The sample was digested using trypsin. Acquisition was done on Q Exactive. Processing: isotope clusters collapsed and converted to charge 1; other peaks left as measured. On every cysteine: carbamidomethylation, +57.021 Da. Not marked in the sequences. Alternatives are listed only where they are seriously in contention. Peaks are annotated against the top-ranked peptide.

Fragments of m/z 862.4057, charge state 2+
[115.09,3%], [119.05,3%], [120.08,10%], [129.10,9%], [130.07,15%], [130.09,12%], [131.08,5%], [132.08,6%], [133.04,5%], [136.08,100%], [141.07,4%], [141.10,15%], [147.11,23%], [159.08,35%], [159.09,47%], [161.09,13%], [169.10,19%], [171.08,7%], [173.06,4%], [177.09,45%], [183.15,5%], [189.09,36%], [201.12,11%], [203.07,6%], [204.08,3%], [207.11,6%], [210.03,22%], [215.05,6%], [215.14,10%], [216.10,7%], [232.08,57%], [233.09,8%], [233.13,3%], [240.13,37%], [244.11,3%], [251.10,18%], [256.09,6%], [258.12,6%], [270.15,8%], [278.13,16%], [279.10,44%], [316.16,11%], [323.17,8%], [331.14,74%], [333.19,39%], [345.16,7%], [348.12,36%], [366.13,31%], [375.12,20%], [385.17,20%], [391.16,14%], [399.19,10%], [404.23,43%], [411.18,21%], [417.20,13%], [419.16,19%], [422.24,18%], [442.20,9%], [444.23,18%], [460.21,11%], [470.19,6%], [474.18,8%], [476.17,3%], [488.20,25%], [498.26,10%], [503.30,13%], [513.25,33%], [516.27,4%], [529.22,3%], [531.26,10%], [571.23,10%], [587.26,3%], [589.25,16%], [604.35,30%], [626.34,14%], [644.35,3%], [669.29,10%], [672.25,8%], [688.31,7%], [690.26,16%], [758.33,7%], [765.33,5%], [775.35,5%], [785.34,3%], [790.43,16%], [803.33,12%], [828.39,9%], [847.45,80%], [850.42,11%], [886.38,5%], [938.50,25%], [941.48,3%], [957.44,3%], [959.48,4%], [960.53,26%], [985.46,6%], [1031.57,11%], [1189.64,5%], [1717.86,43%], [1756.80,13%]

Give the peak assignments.
133.04 is immonium C(cam) | 159.08 is y(2)-H2O | 177.09 is y(2) | 204.08 is a(2) | 232.08 is b(2) | 278.13 is y(3) | 331.14 is b(3) | 444.23 is b(4) | 513.25 is b(5)-H2O | 531.26 is b(5) | 626.34 is b(6)-H2O | 644.35 is b(6) | 765.33 is y(8) | 941.48 is b(9)-H2O | 959.48 is b(9)

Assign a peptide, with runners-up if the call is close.
- ACVLSITDVGDSDITSA, probability 0.99

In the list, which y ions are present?
y2, y3 and y8.

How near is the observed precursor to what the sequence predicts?
Calculation gives m/z 862.4064, hence an error of -0.8 ppm.

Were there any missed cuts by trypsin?
Count: 0.